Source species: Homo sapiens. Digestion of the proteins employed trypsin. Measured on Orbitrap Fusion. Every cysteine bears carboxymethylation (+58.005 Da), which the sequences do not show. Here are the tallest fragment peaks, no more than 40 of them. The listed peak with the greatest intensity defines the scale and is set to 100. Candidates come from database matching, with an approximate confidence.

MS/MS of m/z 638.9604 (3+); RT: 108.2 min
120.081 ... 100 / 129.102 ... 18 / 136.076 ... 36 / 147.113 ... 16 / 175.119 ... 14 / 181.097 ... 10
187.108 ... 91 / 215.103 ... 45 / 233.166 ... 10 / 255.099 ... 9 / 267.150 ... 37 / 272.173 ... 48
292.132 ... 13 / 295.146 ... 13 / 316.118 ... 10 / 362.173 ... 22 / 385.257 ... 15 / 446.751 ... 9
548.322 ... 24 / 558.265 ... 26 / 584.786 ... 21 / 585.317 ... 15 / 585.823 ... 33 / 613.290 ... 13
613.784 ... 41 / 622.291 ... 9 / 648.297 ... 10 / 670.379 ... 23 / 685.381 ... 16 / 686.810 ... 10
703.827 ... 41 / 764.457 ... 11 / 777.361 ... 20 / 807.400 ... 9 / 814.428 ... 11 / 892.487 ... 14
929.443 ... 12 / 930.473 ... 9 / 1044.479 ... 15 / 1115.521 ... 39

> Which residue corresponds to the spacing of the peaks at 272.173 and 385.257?
Delta = 113.084; match: leucine or isoleucine (L/I) (residue mass 113.084).

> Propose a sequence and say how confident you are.
DVFFYQADDEHYIPR
Probability: 99%
Other candidates: none in contention

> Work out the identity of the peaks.
- imm. F, 120.08
- a2, 187.11
- y2, 272.17
- b2, 215.10
- y11²⁺, 703.83
- y10-NH3²⁺, 613.78
- y9, 1115.52
- int FF-CO, 267.15
- imm. Y, 136.08
- y9²⁺, 558.27
- y4, 548.32
- b3, 362.17
- y12²⁺, 777.36
- y5, 685.38
- y3, 385.26
- y8, 1044.48
- y1, 175.12
- int YQ, 292.13
- int FF, 295.15
- y10-H2O²⁺, 613.29
- y7, 929.44
- y6, 814.43
- y10²⁺, 622.29

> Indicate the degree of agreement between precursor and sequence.
With a calculated m/z of 638.9601, the error comes to +0.5 ppm.

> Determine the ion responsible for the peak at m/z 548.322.
What appears at m/z 548.322 is y4, namely the last 4 residues (YIPR), charge 1+.

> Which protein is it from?
Tubulin gamma-2 chain (TUBG2, Q9NRH3), residues 49 to 63; it is shared, with other genes numbering 1.